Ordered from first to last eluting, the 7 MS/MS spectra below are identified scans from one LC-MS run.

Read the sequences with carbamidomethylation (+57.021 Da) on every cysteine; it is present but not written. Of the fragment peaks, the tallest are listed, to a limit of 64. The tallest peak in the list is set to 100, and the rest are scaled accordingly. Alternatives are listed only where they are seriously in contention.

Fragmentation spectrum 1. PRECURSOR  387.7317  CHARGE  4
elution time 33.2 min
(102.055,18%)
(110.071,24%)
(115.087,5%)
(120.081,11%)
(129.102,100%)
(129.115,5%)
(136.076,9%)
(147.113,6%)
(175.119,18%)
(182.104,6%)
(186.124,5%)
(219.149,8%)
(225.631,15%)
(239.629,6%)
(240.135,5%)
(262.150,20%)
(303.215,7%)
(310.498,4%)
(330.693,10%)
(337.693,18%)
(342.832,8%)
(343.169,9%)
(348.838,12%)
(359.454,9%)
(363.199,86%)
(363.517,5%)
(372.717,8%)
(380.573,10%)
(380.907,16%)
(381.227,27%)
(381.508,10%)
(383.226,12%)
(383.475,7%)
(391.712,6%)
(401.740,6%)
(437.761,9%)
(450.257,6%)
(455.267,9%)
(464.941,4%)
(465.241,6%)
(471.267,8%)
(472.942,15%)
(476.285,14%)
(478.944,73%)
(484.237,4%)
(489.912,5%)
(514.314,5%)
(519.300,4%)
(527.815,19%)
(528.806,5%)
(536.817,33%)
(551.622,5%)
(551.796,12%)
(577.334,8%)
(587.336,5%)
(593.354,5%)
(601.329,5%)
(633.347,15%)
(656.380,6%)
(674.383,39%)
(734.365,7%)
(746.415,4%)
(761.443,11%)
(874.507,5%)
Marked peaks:
m/z 175.119: y1
m/z 262.150: y2
m/z 363.199: y3
m/z 182.104: y3 2+
m/z 476.285: y4
m/z 577.334: y5
m/z 674.383: y6
m/z 337.693: y6 2+
m/z 401.740: y7 2+
m/z 455.267: y11 3+
m/z 478.944: y12 3+
m/z 437.761: b7 2+
m/z 536.817: b9 2+
m/z 593.354: b10 2+
m/z 656.380: y6-H2O
m/z 527.815: b9-H2O 2+
m/z 383.226: prec-H2O 4+
m/z 383.475: prec-NH3 4+
m/z 129.115: immonium R
m/z 136.076: immonium Y
Best candidate: LARYNKKPTITSR
Posterior probability: 0.99
Elemental formula: C68H118N22O19 | Precursor mass error: +2.1 ppm

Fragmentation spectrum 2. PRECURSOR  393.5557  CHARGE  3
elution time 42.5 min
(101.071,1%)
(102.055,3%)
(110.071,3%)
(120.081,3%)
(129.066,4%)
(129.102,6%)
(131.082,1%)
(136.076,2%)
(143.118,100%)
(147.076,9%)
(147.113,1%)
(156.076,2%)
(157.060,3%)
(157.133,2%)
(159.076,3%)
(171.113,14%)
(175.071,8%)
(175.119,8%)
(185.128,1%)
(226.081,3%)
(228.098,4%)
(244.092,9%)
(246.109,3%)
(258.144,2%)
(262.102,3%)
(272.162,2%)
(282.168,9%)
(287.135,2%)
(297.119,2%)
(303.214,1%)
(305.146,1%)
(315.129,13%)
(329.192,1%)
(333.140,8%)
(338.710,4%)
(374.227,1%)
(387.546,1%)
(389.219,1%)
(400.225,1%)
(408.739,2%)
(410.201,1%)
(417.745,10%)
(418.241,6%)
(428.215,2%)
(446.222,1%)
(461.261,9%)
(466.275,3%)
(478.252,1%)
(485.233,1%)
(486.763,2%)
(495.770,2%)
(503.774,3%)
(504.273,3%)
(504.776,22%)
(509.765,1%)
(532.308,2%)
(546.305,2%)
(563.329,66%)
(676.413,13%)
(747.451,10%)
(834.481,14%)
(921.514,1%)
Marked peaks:
m/z 175.119: y1
m/z 303.214: y2
m/z 466.275: y3
m/z 563.329: y4
m/z 282.168: y4 2+
m/z 676.413: y5
m/z 338.710: y5 2+
m/z 747.451: y6
m/z 374.227: y6 2+
m/z 834.481: y7
m/z 417.745: y7 2+
m/z 921.514: y8
m/z 461.261: y8 2+
m/z 504.776: y9 2+
m/z 171.113: b2
m/z 258.144: b3
m/z 546.305: y4-NH3
m/z 408.739: y7-H2O 2+
m/z 495.770: y9-H2O 2+
m/z 485.233: b6-H2O
m/z 143.118: a2
m/z 131.082: internal-SA-CO
m/z 147.076: internal-SS-CO
m/z 157.060: internal-SS-H2O
m/z 157.133: internal-AL-CO
m/z 159.076: internal-SA
m/z 175.071: internal-SS
m/z 185.128: internal-AL
m/z 228.098: internal-SSA-H2O
m/z 244.092: internal-SSS-H2O
m/z 246.109: internal-SSA
m/z 262.102: internal-SSS
m/z 272.162: internal-SAL
m/z 333.140: internal-SSSA
m/z 389.219: internal-PYK
m/z 136.076: immonium Y
Best candidate: GISSSALPYKR
Posterior probability: 0.99
Elemental formula: C52H87N15O16 | Precursor mass error: -0.2 ppm

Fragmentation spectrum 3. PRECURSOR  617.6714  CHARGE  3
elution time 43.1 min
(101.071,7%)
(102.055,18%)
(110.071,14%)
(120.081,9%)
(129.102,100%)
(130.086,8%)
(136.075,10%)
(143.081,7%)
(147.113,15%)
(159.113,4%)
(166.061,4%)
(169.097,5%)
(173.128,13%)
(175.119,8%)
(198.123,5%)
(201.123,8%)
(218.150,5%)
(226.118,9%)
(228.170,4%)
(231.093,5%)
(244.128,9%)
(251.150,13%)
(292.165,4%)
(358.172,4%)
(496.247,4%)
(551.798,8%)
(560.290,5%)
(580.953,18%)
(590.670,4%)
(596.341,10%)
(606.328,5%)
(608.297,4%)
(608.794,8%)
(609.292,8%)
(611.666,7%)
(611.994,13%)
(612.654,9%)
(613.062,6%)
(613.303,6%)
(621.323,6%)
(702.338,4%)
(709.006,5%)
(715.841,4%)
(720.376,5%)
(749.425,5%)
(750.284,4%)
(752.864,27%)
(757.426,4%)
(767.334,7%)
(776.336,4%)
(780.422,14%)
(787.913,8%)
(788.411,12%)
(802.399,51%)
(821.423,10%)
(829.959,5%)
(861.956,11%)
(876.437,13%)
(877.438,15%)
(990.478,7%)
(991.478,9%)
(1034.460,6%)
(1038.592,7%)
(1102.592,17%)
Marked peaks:
m/z 147.113: y1
m/z 218.150: y2
m/z 606.328: y6
m/z 720.376: y7
m/z 821.423: y8
m/z 1102.592: y11
m/z 551.798: y11 2+
m/z 780.422: y15 2+
m/z 861.956: y16 2+
m/z 292.165: b2
m/z 621.323: b5
m/z 749.425: b6
m/z 129.102: y1-H2O
m/z 130.086: y1-NH3
m/z 201.123: y2-NH3
m/z 1038.592: y11-CH4SO
m/z 829.959: y16-CH4SO 2+
m/z 596.341: prec-CH4SO 3+
m/z 611.666: prec-H2O 3+
m/z 611.994: prec-NH3 3+
m/z 102.055: immonium E
m/z 136.075: immonium Y
Best candidate: KYTEVKPALTNM(+15.99)VAAAK
Posterior probability: 0.99
Elemental formula: C82H139N21O25S | Precursor mass error: -2.6 ppm

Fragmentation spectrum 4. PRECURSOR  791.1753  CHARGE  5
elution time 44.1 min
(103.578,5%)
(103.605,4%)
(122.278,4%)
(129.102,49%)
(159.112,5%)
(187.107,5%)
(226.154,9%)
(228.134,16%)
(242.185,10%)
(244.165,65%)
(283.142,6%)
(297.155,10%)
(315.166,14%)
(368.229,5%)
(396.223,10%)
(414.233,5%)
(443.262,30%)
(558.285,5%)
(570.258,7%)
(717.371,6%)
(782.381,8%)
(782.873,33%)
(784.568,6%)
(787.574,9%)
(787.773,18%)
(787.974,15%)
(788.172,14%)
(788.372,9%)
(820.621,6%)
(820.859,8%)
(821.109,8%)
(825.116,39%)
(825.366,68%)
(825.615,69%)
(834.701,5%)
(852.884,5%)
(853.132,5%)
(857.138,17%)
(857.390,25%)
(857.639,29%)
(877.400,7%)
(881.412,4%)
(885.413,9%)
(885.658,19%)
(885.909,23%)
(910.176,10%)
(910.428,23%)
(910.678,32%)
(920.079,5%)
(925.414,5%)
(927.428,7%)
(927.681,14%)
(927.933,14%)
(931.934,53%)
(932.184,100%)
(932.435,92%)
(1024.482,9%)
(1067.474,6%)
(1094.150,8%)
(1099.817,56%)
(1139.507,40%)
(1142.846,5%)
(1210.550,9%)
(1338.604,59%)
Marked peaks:
m/z 717.371: y6
m/z 834.701: y20 3+
m/z 877.400: y21 3+
m/z 920.079: y22 3+
m/z 1067.474: y26 3+
m/z 1099.817: y27 3+
m/z 228.134: b3
m/z 315.166: b4
m/z 414.233: b5
m/z 129.102: y1-H2O
m/z 187.107: y2-NH3
m/z 297.155: b4-H2O
m/z 396.223: b5-H2O
m/z 368.229: b8-NH3 2+
m/z 787.574: prec-H2O 5+
m/z 787.773: prec-NH3 5+
m/z 787.974: prec-NH3 5+ iso1
m/z 788.172: prec-NH3 5+ iso2
m/z 788.372: prec-NH3 5+ iso3
Best candidate: GGLSVIKPPTDEQQQRPQEEEEEEEDEKPQCKGK
Posterior probability: 0.90
Elemental formula: C163H263N47O65S | Precursor mass error: -1.0 ppm
Likely co-fragmented peptide: NQRESYFVDAQPK (2+), giving y2 244.165, y4 443.262, y5 558.285, b7 925.414, b8 1024.482, b9 1139.507, b10 1210.550, b11 1338.604

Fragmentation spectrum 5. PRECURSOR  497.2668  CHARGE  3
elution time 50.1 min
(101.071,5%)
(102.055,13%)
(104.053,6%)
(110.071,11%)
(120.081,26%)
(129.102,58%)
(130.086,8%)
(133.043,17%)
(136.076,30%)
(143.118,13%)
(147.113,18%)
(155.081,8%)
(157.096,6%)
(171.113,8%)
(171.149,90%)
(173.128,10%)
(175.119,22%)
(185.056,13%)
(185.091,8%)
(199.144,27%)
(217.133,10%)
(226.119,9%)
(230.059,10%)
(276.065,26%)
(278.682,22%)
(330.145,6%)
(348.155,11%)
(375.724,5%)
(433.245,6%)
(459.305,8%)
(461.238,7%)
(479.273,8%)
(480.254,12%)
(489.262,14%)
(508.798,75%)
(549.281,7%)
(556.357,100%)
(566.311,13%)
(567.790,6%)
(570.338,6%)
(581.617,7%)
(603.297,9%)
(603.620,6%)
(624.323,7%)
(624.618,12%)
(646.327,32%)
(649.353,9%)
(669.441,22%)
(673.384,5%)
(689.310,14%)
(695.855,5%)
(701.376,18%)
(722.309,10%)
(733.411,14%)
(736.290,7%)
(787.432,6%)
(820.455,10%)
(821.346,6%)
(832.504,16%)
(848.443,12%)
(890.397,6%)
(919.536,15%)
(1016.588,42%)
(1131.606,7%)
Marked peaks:
m/z 175.119: y1
m/z 459.305: y4
m/z 556.357: y5
m/z 278.682: y5 2+
m/z 669.441: y6
m/z 832.504: y7
m/z 919.536: y8
m/z 1016.588: y9
m/z 508.798: y9 2+
m/z 1131.606: y10
m/z 566.311: y10 2+
m/z 646.327: y11 2+
m/z 695.855: y12 2+
m/z 199.144: b2
m/z 821.346: b7
m/z 171.149: a2
m/z 155.081: internal-PG
m/z 157.096: internal-PS-CO
m/z 185.091: internal-PS
m/z 276.065: internal-CD
m/z 330.145: internal-PSY-H2O
m/z 348.155: internal-PSY
m/z 461.238: internal-PSYL
m/z 133.043: immonium C(cam)
m/z 136.076: immonium Y
Best candidate: VVCDPSYLPGKVR
Posterior probability: 0.99
Elemental formula: C66H108N18O19S | Precursor mass error: +1.8 ppm

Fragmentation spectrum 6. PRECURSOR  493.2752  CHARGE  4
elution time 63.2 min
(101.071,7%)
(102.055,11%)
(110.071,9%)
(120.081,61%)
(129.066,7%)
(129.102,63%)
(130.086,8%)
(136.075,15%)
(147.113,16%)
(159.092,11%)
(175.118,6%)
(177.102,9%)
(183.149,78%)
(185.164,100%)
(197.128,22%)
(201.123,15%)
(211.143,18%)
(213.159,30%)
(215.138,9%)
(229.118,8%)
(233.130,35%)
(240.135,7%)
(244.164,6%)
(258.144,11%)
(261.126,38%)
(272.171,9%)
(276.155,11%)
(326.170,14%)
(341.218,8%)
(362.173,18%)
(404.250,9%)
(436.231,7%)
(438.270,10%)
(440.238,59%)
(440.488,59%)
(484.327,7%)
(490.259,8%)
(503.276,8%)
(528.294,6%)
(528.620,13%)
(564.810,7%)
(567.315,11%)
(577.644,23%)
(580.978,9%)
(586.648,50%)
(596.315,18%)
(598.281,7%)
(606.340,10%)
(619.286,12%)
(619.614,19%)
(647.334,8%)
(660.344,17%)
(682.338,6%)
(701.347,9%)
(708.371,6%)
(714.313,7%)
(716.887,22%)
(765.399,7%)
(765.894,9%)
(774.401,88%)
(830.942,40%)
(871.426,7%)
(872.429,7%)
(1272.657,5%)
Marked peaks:
m/z 147.113: y1
m/z 276.155: y2
m/z 404.250: y3
m/z 567.315: y4
m/z 596.315: y9 2+
m/z 660.344: y10 2+
m/z 716.887: y11 2+
m/z 774.401: y12 2+
m/z 830.942: y13 2+
m/z 586.648: y14 3+
m/z 440.238: y14 4+
m/z 213.159: b2
m/z 129.102: y1-H2O
m/z 130.086: y1-NH3
m/z 258.144: y2-H2O
m/z 708.371: y11-NH3 2+
m/z 765.399: y12-H2O 2+
m/z 765.894: y12-NH3 2+
m/z 185.164: a2
m/z 326.170: internal-PID
m/z 101.071: immonium Q
m/z 102.055: immonium E
m/z 136.075: immonium Y
m/z 159.092: immonium W
m/z 440.488: y14 4+ iso1
Best candidate: LVPIDLQNRPAWYKEK
Posterior probability: 0.99
Elemental formula: C92H144N24O24 | Precursor mass error: -3.5 ppm

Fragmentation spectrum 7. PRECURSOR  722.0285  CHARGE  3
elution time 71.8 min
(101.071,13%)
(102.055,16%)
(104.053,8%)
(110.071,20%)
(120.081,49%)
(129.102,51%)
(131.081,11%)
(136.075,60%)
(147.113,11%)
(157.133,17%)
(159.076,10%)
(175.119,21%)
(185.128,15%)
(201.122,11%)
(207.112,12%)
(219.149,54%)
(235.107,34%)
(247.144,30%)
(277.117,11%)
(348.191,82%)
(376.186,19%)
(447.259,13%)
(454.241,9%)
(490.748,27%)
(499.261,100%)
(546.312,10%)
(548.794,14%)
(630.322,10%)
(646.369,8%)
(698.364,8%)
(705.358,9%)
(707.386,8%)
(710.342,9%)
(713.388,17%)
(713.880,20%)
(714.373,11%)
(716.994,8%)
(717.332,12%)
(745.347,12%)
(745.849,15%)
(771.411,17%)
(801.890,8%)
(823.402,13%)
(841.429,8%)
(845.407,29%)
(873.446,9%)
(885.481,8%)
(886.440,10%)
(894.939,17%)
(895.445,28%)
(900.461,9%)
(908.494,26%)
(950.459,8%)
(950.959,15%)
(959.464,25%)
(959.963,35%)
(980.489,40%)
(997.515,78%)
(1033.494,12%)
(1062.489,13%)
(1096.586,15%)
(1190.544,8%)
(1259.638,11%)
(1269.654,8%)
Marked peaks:
m/z 147.113: y1
m/z 646.369: y5
m/z 1062.489: y9
m/z 1190.544: y10
m/z 745.347: y13 2+
m/z 801.890: y14 2+
m/z 845.407: y15 2+
m/z 894.939: y16 2+
m/z 959.464: y17 2+
m/z 247.144: b2
m/z 376.186: b3
m/z 129.102: y1-H2O
m/z 950.459: y17-H2O 2+
m/z 219.149: a2
m/z 348.191: a3
m/z 101.071: immonium Q
m/z 102.055: immonium E
m/z 110.071: immonium H
m/z 120.081: immonium F
m/z 745.849: y13 2+ iso1
m/z 895.445: y16 2+ iso1
m/z 950.959: y17-H2O 2+ iso1
m/z 959.963: y17 2+ iso1
Best candidate: VFEVSLADLQGDEDHSFKK
Posterior probability: 0.90
Elemental formula: C96H146N24O33 | Precursor mass error: +7.0 ppm

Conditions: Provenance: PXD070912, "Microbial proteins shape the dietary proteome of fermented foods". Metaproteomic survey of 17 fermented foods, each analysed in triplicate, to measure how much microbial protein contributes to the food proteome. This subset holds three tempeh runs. Bead-beating lysis in 5% SDS, S-Trap digestion with trypsin, 1 µg peptides on 75 cm PepMap C18 nanoLC, 140 min gradient, Orbitrap Exploris 480 DDA top-15. Experimental condition: material: tempeh; extract: SDS lysate, S-Trap tryptic peptides. Cleaved with trypsin. Run on Orbitrap Exploris 480, fragmented with HCD.